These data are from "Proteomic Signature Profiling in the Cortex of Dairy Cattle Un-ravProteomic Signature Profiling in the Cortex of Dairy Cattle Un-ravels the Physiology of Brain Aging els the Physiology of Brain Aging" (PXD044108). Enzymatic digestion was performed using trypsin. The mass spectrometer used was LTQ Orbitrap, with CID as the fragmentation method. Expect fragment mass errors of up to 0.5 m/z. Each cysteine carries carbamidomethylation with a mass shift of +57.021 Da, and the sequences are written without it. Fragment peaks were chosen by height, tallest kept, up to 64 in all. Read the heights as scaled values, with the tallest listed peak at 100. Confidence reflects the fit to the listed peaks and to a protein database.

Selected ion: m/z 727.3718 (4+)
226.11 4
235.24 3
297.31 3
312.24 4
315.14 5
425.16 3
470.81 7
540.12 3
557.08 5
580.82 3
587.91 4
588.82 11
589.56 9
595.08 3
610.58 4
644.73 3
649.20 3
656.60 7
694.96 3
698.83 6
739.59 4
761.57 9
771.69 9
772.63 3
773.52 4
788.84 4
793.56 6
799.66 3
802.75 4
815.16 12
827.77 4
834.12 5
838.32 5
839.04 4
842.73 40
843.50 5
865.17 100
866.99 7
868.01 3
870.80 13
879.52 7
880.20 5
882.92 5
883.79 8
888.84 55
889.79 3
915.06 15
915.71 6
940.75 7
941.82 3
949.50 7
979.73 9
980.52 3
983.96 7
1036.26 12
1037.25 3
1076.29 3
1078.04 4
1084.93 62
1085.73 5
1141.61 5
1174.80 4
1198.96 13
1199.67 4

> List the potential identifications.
{"DKAPVDLPLEAESTEHPHPAAEAPGLSK": "99%"}

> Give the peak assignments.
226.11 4 b2-H2O
235.24 3 ?
297.31 3 ?
312.24 4 ?
315.14 5 b3
425.16 3 ?
470.81 7 ?
540.12 3 ?
557.08 5 ?
580.82 3 ?
587.91 4 ?
588.82 11 ?
589.56 9 ?
595.08 3 ?
610.58 4 ?
644.73 3 ?
649.20 3 ?
656.60 7 ?
694.96 3 ?
698.83 6 ?
739.59 4 b7
761.57 9 ?
771.69 9 y15²⁺
772.63 3 ?
773.52 4 ?
788.84 4 ?
793.56 6 ?
799.66 3 ?
802.75 4 ?
815.16 12 y16²⁺
827.77 4 ?
834.12 5 ?
838.32 5 ?
839.04 4 ?
842.73 40 ?
843.50 5 ?
865.17 100 y25³⁺
866.99 7 b16²⁺
868.01 3 ?
870.80 13 y17-H2O²⁺ or y17-NH3²⁺
879.52 7 y17²⁺
880.20 5 ?
882.92 5 ?
883.79 8 ?
888.84 55 y26³⁺
889.79 3 ?
915.06 15 y18²⁺
915.71 6 ?
940.75 7 ?
941.82 3 ?
949.50 7 b9
979.73 9 y19²⁺
980.52 3 ?
983.96 7 b18²⁺
1036.26 12 y20²⁺
1037.25 3 ?
1076.29 3 ?
1078.04 4 ?
1084.93 62 y21²⁺
1085.73 5 ?
1141.61 5 ?
1174.80 4 y12
1198.96 13 y23²⁺
1199.67 4 ?

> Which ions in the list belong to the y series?
y12, y15, y16, y17, y18, y19, y20, y21, y23, y25 and y26.

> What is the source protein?
Brain enriched myelin associated protein 1 (BCAS1, A0A3Q1LQB6), residues 205 to 232.

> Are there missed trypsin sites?
After K2; 1 in total.